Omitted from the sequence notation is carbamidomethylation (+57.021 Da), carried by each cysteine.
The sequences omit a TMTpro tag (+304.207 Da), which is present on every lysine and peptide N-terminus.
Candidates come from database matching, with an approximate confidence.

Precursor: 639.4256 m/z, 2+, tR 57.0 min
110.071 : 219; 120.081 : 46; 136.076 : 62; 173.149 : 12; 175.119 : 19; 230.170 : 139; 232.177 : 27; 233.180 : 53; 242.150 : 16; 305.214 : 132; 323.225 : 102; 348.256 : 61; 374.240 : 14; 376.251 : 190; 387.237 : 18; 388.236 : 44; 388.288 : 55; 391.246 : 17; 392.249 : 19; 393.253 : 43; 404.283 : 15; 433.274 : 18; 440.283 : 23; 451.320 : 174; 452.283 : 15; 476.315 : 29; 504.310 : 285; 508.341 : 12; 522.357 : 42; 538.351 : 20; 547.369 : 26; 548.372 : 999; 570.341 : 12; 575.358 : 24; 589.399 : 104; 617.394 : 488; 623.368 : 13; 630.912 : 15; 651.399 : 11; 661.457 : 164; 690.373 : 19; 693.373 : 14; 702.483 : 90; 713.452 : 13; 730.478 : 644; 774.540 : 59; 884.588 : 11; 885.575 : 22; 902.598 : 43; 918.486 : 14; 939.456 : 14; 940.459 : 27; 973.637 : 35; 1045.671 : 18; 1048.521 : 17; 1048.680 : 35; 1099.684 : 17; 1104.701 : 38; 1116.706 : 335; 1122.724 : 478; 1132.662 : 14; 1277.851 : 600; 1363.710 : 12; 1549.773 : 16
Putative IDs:
  AALVAPK - favoured
Neutral mass: 1276.837 Da
Fragment matches:
- 451.320: y(1)
- 548.372: y(2)
- 902.598: y(6)
- 376.251: b(1)
- 730.478: b(5)
- 885.575: y(6)-NH3
- 348.256: a(1)
- 702.483: a(5)
- 630.912: p-NH3++
- 1277.851: p
- 305.214: whole tag

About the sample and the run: Sample organism: Rattus norvegicus. The sample: material: hippocampus; time: young adult (8 weeks old at start); tmt mix: ethanol gavage and water gavage rats; fraction: 16. The sample was digested using trypsin. The instrument was Q Exactive HF.